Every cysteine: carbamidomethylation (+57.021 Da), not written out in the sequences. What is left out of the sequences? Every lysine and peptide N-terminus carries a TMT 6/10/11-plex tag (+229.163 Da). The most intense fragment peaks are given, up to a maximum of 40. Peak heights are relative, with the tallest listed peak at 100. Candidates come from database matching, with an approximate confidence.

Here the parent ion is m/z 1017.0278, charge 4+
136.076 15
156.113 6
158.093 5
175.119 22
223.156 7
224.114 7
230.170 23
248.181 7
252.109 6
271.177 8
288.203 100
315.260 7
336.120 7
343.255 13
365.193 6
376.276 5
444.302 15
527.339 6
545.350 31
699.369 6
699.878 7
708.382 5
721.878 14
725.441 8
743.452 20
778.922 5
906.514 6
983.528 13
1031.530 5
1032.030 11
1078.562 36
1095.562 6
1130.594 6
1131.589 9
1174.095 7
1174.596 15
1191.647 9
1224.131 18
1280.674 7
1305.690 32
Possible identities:
* LTTPTYGDLNHLVSATM[Oxidation]SGVTTCLRFPGQLNADLR (prob. 0.90)
Chemical formula: C173[13C]4H287N48[15N]O56S2; Theoretical neutral mass: 4064.0662 Da; Share of listed intensity explained: 79%; Backbone bonds with an ion: 13 of 34; Precursor neutral mass: 4064.082 Da; Residues the ladder does not order: P4-T5, G7-D8, L12-R25, P27-D33
Interpreted peaks: 136.076 = Y immonium | 158.093 = y1-17 | 175.119 = y1 | 224.114 = internal NH-28 | 230.170 = cleaved tag | 252.109 = internal NH | 271.177 = y2-17 | 288.203 = y2 | 315.260 = a1 | 336.120 = internal YGD | 343.255 = b1 | 365.193 = internal LNH | 444.302 = b2 | 527.339 = b3-18 | 545.350 = b3 | 721.878 = b11^2+ | 725.441 = b5-18 | 743.452 = b5 | 906.514 = b6 | 983.528 = y9 | 1078.562 = b8 | 1130.594 = y10 | 1131.589 = y10 isotope | 1191.647 = b9 | 1305.690 = b10

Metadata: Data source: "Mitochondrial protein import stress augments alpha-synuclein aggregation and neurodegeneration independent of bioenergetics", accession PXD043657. This one is from Mus musculus. Protease used: trypsin. The instrument used was Orbitrap Fusion Lumos.